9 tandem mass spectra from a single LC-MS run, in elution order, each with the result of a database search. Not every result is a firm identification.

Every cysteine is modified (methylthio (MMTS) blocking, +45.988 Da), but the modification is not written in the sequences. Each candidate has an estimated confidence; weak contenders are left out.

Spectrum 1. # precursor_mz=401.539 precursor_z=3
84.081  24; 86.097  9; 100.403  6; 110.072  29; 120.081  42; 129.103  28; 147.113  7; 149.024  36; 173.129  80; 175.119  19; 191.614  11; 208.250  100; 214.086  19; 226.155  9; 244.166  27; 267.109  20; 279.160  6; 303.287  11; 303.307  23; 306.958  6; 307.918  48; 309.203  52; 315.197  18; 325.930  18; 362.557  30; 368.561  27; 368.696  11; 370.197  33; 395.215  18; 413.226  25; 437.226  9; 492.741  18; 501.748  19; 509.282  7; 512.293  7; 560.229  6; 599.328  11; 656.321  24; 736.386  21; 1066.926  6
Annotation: 86.10 -> imm L/I | 110.07 -> imm H | 173.13 -> a(2) | 175.12 -> y(1) | 368.70 -> y(6) 2+ | 395.22 -> y(3)-H2O | 413.23 -> y(3) | 437.23 -> y(7) 2+ | 492.74 -> y(8)-H2O 2+ | 501.75 -> y(8) 2+ | 512.29 -> y(4) | 599.33 -> y(5) | 736.39 -> y(6)
Potential peptides:
  SLEHHSVTHR	99%

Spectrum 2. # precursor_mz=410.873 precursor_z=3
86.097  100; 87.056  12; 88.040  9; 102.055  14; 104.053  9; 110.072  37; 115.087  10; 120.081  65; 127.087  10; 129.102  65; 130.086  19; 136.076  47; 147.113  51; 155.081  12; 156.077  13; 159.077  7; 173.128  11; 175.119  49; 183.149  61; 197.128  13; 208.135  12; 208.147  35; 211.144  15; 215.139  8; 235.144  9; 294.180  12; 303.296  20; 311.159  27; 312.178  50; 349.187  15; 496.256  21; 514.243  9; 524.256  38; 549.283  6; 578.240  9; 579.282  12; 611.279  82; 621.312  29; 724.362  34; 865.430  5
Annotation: 87.06 -> a(2) | 88.04 -> imm D | 110.07 -> imm H | 120.08 -> imm F | 175.12 -> y(1) | 311.16 -> y(5) 2+ | 312.18 -> y(2) | 349.19 -> int(PGPP) | 496.26 -> int(PGPPF) | 524.26 -> y(4) | 621.31 -> y(5) | 865.43 -> y(7)
Potential peptides:
  GGPGPPFPPDHR	90%

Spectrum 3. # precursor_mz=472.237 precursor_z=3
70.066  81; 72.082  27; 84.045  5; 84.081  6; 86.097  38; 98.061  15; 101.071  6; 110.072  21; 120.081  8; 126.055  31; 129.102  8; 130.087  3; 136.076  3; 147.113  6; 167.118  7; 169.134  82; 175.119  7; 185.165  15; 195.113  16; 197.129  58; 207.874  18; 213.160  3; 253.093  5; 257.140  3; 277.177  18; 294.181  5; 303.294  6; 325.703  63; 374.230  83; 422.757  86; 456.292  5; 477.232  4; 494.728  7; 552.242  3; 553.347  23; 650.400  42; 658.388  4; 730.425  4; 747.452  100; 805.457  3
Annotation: 72.08 -> imm V | 84.05 -> imm Q-NH3 | 84.08 -> imm K-NH3 | 86.10 -> imm L/I | 101.07 -> imm Q | 110.07 -> imm H | 120.08 -> imm F | 129.10 -> y(1)-H2O | 130.09 -> y(1)-NH3 | 147.11 -> y(1) | 185.17 -> a(2) | 213.16 -> b(2) | 494.73 -> y(9) 2+ | 552.24 -> y(10) 2+
Potential peptides:
  IVVDHDADFQGAK	90%

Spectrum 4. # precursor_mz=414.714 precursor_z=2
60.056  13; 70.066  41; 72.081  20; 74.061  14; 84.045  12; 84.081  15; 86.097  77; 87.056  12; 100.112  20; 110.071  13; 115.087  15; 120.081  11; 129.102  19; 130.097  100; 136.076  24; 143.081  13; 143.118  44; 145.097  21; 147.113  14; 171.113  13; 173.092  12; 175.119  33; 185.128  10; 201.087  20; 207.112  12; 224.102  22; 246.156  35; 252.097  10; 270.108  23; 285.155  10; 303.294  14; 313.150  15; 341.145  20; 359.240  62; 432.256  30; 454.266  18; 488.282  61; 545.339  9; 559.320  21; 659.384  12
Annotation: 84.05 -> a(1) | 86.10 -> imm L/I | 175.12 -> y(1) | 252.10 -> b(3)-H2O | 270.11 -> b(3) | 313.15 -> a(4) | 341.15 -> b(4) | 359.24 -> y(3) | 488.28 -> y(4) | 559.32 -> y(5)
Potential peptides:
  (-17.03)-QASAEAIR	95%

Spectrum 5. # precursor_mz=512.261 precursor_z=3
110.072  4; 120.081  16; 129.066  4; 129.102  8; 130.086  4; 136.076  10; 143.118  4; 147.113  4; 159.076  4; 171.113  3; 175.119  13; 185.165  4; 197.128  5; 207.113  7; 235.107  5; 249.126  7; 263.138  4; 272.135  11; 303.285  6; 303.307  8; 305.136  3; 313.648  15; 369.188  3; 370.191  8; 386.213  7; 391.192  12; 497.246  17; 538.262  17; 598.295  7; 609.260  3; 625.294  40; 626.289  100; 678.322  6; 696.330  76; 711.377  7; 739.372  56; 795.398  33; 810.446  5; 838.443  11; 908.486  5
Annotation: 120.08 -> imm F | 175.12 -> y(1) | 598.30 -> b(5) | 678.32 -> b(6)-NH3 | 739.37 -> y(11) 2+
Potential peptides:
  GKEPWPLEEFFR	55%

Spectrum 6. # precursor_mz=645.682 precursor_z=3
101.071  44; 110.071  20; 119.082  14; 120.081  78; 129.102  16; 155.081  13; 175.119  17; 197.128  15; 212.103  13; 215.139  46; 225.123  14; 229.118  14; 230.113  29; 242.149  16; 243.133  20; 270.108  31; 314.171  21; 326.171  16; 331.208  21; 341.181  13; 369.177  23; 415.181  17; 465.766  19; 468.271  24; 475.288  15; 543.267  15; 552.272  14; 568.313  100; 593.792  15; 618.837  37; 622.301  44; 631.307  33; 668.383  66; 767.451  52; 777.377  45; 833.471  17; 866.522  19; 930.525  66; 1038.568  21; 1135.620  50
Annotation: 101.07 -> imm Q | 110.07 -> imm H | 155.08 -> int(PG) | 175.12 -> y(1) | 212.10 -> int(TQ-H2O) | 215.14 -> a(2) | 225.12 -> b(2)-H2O | 230.11 -> int(TQ) | 243.13 -> b(2) | 270.11 -> int(PGD) | 314.17 -> int(DVV) | 326.17 -> b(3)-H2O | 331.21 -> y(3) | 369.18 -> int(PGDV) | 468.27 -> y(4) | 568.31 -> y(11) 2+ | 618.84 -> y(12) 2+ | 668.38 -> y(6) | 767.45 -> y(7) | 866.52 -> y(8) | 1038.57 -> y(10) | 1135.62 -> y(11)
Potential peptides:
  ELTQQVTPGDVVSIHGVR	99%

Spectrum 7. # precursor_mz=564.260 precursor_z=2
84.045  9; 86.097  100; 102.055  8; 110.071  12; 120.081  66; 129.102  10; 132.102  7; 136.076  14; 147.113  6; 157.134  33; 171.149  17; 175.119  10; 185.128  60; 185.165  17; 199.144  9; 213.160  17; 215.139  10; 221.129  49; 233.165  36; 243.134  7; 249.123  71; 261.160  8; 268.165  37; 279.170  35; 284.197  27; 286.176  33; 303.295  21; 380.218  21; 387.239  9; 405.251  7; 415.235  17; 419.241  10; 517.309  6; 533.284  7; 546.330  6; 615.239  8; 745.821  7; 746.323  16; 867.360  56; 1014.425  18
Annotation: 84.05 -> imm Q-NH3 | 86.10 -> imm L/I | 120.08 -> imm F | 175.12 -> y(1) | 233.17 -> a(2) | 261.16 -> b(2) | 419.24 -> y(3) | 533.28 -> y(4) | 867.36 -> y(7) | 1014.43 -> y(8)
Potential peptides:
  IFGCQNPFR	99%

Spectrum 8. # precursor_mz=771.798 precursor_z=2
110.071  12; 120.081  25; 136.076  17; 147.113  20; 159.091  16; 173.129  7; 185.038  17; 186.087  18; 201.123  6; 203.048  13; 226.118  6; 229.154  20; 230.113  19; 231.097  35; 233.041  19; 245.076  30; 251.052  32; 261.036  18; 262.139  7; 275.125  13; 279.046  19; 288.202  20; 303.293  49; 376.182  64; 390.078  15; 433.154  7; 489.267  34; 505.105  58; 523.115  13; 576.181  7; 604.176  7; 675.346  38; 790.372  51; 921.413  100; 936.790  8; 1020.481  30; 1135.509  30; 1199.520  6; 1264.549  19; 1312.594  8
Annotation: 147.11 -> y(1) | 159.09 -> imm W | 245.08 -> int(ED) | 251.05 -> a(2) | 261.04 -> b(2)-H2O | 262.14 -> y(2) | 279.05 -> b(2) | 376.18 -> y(3) | 390.08 -> b(3)-H2O | 433.15 -> int(MDW) | 489.27 -> y(4) | 505.11 -> b(4)-H2O | 523.12 -> b(4) | 604.18 -> b(5)-H2O | 675.35 -> y(5) | 790.37 -> y(6) | 921.41 -> y(7) | 1020.48 -> y(8) | 1135.51 -> y(9) | 1264.55 -> y(10)
Potential peptides:
  ECEDVMDWINDK	99%

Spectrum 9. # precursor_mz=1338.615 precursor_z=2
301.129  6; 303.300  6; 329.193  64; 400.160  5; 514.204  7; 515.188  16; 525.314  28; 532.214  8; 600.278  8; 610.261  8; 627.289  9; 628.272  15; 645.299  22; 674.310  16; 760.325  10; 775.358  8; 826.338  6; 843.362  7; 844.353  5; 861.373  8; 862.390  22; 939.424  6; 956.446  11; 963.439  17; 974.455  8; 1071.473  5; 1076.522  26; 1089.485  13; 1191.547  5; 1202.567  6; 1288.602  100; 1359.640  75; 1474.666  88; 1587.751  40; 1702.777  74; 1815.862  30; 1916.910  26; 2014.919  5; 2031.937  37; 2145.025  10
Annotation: 301.13 -> int(WN) | 329.19 -> y(3) | 400.16 -> b(4)-H2O | 514.20 -> b(5)-H2O | 515.19 -> b(5)-NH3 | 525.31 -> y(5) | 532.21 -> b(5) | 627.29 -> b(6)-H2O | 628.27 -> b(6)-NH3 | 645.30 -> b(6) | 674.31 -> y(6) | 760.33 -> b(7) | 775.36 -> y(7) | 843.36 -> b(8)-H2O | 844.35 -> b(8)-NH3 | 861.37 -> b(8) | 862.39 -> y(8) | 956.45 -> b(9)-H2O | 963.44 -> y(9) | 974.46 -> b(9) | 1071.47 -> b(10)-H2O | 1076.52 -> y(10) | 1089.49 -> b(10) | 1191.55 -> y(11) | 1202.57 -> b(11) | 1288.60 -> y(12) | 1359.64 -> y(13) | 1474.67 -> y(14) | 1587.75 -> y(15) | 1702.78 -> y(16) | 1815.86 -> y(17) | 1916.91 -> y(18) | 2014.92 -> y(19)-NH3 | 2031.94 -> y(19) | 2145.03 -> y(20)
Potential peptides:
  SGSWNLDTLDIDAPDLTSTCPVPGR	99%

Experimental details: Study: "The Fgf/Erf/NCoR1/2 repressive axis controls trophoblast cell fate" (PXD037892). The sample is from Mus musculus. Recorded for this sample: strain: TSGFP trophoblast stem cell line; material: trophoblast stem cells; genotype: Tbl1x-3xFlag overexpression; treatment: PD0325901; dose: 3 µM; extract: anti-FLAG co-immunoprecipitation of nuclear extract, on-bead digest; method: Q Exactive HF. Proteolytic enzyme: trypsin. Fragmentation mode: HCD.